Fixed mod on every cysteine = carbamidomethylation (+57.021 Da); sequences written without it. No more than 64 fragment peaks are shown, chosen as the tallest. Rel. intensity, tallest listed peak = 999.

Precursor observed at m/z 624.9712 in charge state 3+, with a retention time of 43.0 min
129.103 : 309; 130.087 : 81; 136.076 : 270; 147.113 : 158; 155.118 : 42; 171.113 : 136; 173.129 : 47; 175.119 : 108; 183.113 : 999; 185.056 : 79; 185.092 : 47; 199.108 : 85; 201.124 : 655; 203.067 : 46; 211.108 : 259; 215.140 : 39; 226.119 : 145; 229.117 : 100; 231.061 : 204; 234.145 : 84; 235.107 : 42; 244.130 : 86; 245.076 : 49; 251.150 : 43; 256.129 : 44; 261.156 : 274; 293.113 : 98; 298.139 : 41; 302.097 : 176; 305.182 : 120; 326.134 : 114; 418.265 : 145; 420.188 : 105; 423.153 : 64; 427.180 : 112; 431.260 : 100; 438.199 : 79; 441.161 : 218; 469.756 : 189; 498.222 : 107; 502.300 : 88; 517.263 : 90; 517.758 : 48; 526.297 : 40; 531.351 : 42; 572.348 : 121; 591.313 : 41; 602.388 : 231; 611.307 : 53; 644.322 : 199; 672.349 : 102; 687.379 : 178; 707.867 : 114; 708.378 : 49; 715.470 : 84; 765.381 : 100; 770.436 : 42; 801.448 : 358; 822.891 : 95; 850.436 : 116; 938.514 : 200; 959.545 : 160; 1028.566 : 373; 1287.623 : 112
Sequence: EVDDAYELHGELAGLNK (prob. 99%)
Modified residues: none
Monoisotopic mass: 1871.8901 Da
Precursor error: +0.9 ppm
Share of listed intensity explained: 45%
Backbone bonds with an ion: 11 of 16
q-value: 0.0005
Peak assignments:
y1	147.11
y2	261.16
y4	431.26
y5	502.30
y8	801.45
y9	938.51
y9++	469.76
y10++	526.30
y12++	672.35
y13++	707.87
y14++	765.38
y15++	822.89
b2	229.12
y1-H2O	129.10
y1-NH3	130.09
y2-NH3	244.13
b2-H2O	211.11
b3-H2O	326.13
b4-H2O	441.16
a2	201.12
internal-DDA	302.10
imm. Y	136.08

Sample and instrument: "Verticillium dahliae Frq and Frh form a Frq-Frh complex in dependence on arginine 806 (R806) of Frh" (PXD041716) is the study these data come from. Derived from Verticillium dahliae JR2. Experimental condition: strain: JR2; material: mycelium; medium: simulated xylem medium (liquid); time: 2 days. Protein cleavage by trypsin. Instrument used: Q Exactive HF. Fragmentation used: HCD.